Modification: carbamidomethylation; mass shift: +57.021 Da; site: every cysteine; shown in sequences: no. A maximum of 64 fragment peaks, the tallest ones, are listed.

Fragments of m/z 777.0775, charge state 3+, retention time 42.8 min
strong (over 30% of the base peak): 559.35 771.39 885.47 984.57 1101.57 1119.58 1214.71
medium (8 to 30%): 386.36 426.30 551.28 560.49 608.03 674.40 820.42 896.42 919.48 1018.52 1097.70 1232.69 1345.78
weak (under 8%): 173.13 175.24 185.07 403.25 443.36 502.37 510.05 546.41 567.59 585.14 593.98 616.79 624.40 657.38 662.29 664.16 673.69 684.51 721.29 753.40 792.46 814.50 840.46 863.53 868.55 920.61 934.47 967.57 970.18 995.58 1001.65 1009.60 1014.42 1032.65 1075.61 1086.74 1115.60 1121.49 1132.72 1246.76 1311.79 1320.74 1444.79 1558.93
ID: GYDFTHVVVTLLVNPDGVVER - 0.99
Modified residues: none; Elemental formula: C106H165N27O32; Precursor mass error: -0.3 ppm; Cleavages seen: 14 of 20; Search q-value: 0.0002; Order not fixed by the main ion series: G1-H6, V19-E20
Peak assignments: 175.24 y1, 403.25 y3, 502.37 y4, 559.35 y5, 674.40 y6, 771.39 y7, 386.36 y7^2, 885.47 y8, 443.36 y8^2, 984.57 y9, 1097.70 y10, 1311.79 y12, 721.29 b6, 820.42 b7, 919.48 b8, 1018.52 b9, 1119.58 b10, 1232.69 b11, 1345.78 b12, 1444.79 b13, 1558.93 b14, 657.38 y6-17, 753.40 y7-18, 868.55 y8-17, 967.57 y9-17, 1101.57 b10-18, 551.28 b10-18^2, 1214.71 b11-18, 608.03 b11-18^2, 792.46 a7, 920.61 b8 M+1

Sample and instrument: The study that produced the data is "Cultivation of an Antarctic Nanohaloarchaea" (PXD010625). Conditions of this sample: run type: fraction series; organism: Candidatus Nanohaloarchaeum antarcticus with Halorubrum lacusprofundi (enrichment co-culture); material: cells (whole cell protein extract); extract: SDS-PAGE gel slice, in-gel trypsin digest; fraction: gel slice below 52 kDa. Proteolysis was carried out with trypsin. Measured on Orbitrap Fusion Lumos. Fragment masses are of low resolution, good to about 0.5 m/z.